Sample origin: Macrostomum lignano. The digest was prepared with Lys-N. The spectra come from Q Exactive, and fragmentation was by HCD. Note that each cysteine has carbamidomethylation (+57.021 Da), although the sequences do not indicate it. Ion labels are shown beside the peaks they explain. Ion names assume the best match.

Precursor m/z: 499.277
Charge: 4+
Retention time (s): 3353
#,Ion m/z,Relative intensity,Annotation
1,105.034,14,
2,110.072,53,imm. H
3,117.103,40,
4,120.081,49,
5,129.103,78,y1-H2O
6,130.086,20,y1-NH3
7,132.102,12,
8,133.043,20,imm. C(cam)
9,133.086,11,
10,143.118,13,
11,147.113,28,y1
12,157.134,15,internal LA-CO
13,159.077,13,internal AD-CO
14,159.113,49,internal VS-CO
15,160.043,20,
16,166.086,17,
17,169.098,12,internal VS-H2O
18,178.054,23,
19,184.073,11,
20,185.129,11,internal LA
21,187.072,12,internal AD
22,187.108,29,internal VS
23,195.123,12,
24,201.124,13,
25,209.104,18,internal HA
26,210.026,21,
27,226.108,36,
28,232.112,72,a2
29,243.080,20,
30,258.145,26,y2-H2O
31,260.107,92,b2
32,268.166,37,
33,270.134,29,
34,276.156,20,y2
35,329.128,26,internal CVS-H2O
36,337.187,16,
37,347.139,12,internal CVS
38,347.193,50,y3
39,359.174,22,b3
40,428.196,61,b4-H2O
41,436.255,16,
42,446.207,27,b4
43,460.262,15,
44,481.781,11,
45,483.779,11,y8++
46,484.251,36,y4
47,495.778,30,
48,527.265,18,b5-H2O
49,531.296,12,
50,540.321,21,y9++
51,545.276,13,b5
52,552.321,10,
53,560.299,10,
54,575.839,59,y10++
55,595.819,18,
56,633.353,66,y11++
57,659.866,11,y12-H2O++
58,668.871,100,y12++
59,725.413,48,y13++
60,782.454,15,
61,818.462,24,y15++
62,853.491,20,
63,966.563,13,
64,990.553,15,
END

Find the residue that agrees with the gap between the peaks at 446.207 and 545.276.
A gap of 99.069 fits valine (V), residue mass 99.068.

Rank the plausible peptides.
VCVSVLADALNRIVHAEK (confidence 99%)